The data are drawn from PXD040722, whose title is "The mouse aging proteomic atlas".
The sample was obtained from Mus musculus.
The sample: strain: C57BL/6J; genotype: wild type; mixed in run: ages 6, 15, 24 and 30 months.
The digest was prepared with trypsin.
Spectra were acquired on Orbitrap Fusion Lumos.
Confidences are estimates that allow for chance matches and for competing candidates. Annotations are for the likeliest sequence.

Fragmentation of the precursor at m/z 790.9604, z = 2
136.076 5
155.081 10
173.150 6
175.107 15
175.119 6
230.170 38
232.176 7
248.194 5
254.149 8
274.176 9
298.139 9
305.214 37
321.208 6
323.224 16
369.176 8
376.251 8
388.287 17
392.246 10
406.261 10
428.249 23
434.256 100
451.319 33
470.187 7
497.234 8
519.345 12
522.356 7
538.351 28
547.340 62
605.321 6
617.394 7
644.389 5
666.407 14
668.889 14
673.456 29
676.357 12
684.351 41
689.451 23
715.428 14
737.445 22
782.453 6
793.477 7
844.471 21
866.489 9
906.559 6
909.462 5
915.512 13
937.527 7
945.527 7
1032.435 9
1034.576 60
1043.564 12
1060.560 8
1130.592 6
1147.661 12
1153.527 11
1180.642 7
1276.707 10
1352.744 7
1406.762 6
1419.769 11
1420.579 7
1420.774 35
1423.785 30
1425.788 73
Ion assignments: y1 +K(tmtpro) at 451.319; y2 +S at 538.351; y3 +Q at 666.407; y4 +A at 737.445; y5 +E at 866.489; y6 +A at 937.527; y7 +P at 1034.576; y8 +L at 1147.661; b1 +(tmtpro)-E at 434.256; b2 +L at 547.340; b3 +P at 644.389; b4 +A at 715.428; b5 +E at 844.471; b6 +A at 915.512; b7 +Q at 1043.564; b8 +S at 1130.592; a1 at 406.261; a2 at 519.345; internal PAE at 298.139; internal PAEA at 369.176; internal PAEAQ at 497.234; whole tag at 305.214
First choice: (tmtpro)-ELPAEAQSK(tmtpro)
How sure: firm, 99%
Elemental formula: C57[13C]14H119N13[15N]4O22; Calculated mass: 1579.9067 Da; Explained intensity: 46%; Cleavages seen: 8 of 8; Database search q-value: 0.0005; Protein match: Pyruvate dehydrogenase E1 component subunit beta, mitochondrial (Pdhb, Q9D051); Species: Mus musculus